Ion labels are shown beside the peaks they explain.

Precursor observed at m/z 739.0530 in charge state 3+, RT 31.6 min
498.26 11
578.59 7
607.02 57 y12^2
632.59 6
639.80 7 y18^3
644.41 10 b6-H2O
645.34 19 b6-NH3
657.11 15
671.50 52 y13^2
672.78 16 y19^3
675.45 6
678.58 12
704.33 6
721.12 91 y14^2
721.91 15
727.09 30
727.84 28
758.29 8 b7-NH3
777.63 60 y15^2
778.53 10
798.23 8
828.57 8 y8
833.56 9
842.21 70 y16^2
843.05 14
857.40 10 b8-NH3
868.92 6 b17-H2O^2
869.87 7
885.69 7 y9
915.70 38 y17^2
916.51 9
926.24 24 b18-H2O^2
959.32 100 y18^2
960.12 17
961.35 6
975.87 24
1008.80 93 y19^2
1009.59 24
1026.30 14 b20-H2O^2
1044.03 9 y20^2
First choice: QAVSFEIVEGNRGPQAANVTK, probability 99%
PTMs: none
Monoisotopic mass: 2214.1393 Da
Share of listed intensity explained: 72%
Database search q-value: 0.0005
Source protein: Cold shock protein CspB (cspB, P32081)
Species: Bacillus subtilis
Measured neutral mass: 2214.137 Da
Order not shown by the fragments: G10-R12, P14-K21

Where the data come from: The sample derives from Bacillus subtilis subsp. subtilis str. 168. Experimental condition: strain: 168 trp+; material: cells (intracellular proteins); extract: Lys-C digest; method: LTQ Orbitrap Elite, CID. The spectra were recorded with CID fragmentation. MS2 resolution: low (0.5 m/z tolerance).